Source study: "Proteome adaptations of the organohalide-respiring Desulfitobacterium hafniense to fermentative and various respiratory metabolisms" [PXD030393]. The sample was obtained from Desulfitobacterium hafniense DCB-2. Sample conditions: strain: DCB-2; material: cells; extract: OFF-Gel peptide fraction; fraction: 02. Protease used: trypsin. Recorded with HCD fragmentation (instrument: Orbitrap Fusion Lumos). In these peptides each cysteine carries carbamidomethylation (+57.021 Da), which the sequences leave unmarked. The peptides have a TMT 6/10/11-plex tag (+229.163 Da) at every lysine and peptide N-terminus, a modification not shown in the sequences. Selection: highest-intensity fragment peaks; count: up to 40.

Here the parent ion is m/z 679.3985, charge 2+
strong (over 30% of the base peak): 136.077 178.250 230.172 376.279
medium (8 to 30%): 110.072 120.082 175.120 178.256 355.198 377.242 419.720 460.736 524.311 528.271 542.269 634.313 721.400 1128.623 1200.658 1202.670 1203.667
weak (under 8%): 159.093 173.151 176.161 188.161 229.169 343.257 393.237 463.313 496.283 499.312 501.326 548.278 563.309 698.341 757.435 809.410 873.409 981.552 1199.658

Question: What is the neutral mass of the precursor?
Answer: 1356.782 Da, from (m/z − 1.00728) × 2.

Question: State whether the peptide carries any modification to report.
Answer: No.

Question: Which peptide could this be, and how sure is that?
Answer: FFLSEEK, probability 0.95

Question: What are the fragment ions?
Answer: 376.279 y1, 721.400 y4, 981.552 y6, 377.242 b1, 524.311 b2, 120.082 immonium F, 230.172 cleaved tag

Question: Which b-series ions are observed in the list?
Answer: b1 and b2.

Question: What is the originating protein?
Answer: Phosphodiester glycosidase domain-containing protein (Dhaf_2779, B8FX84), residues 59 to 65.

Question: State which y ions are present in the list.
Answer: y1, y4 and y6.